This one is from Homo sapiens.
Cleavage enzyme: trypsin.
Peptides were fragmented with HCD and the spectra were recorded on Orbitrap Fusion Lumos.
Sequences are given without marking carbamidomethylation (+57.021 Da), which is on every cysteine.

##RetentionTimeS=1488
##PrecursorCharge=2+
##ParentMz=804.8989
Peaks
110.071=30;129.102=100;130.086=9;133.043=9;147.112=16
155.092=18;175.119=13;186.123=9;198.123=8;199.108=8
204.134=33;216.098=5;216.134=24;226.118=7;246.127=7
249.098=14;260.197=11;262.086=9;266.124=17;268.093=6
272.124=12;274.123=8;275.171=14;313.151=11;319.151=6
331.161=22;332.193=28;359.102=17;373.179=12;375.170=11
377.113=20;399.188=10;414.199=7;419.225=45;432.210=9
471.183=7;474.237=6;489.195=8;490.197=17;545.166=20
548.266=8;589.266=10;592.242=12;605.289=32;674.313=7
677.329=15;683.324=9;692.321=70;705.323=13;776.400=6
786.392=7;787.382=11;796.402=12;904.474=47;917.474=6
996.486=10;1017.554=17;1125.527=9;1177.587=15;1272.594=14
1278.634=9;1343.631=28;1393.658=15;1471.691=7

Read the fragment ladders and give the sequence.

Precursor m/z 804.8989, charge 2+, neutral mass 1607.783 Da.

The y series is read from the C-terminus and starts from water plus a proton (19.018):
y1 147.112: +128.094 = K
y2 204.134: +57.022 = G
y3 275.171: +71.037 = A
y4 332.193: +57.022 = G
y5 419.225: +87.032 = S
y6 548.266: +129.041 = E
y7 605.289: +57.023 = G
y8 692.321: +87.032 = S
y10 904.474: +212.153 = perhaps L/I + V (order unknown)
y11 1017.554: +113.080 = L/I
y12 1177.587: +160.033 = C(+57.02)
y13 1278.634: +101.047 = T
y14 1393.658: +115.024 = D
Spacing between the final y ion and MH+: 215.13 = perhaps K + S (order unknown)

b series, read from the N-terminus, beginning at a proton (1.007):
b2 216.134: +215.127 = perhaps K + S (order unknown)
b3 331.161: +115.027 = D
b4 432.210: +101.049 = T
b5 592.242: +160.032 = C(+57.02)
b6 705.323: +113.081 = L/I
b8 917.474: +212.151 = perhaps L/I + V (order unknown)

Combined: <215.127>DTCL<212.151>SGESGAGK. These steps give only the mass of each gap. Read L as L or I.

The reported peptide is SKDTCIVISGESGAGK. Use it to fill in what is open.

215.127 Da is SK, whose residues add up to 215.127.
212.151 Da is VI, whose residues add up to 212.152.
Peptide mass: 1607.782 Da (calculated).

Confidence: near certain
Labelled peaks:
y1-H2O: 129.102
y1-NH3: 130.086
immonium C(cam): 133.043
y1: 147.112
y2-H2O: 186.123
b2-H2O: 198.123
b2-NH3: 199.108
y2: 204.134
internal SGA: 216.098
b2: 216.134
internal CI-CO: 246.127
internal TC: 262.086
internal CI: 274.123
y3: 275.171
b3-H2O: 313.151
b3: 331.161
y4: 332.193
internal DTC-H2O: 359.102
internal TCI: 375.170
internal DTC: 377.113
b4-H2O: 414.199
y5: 419.225
b4: 432.210
internal TCIV: 474.237
internal DTCI: 490.197
y6: 548.266
b5: 592.242
y7: 605.289
y8-H2O: 674.313
a6: 677.329
y8: 692.321
b6: 705.323
y10: 904.474
b8: 917.474
y11: 1017.554
y12: 1177.587
y13: 1278.634
y14: 1393.658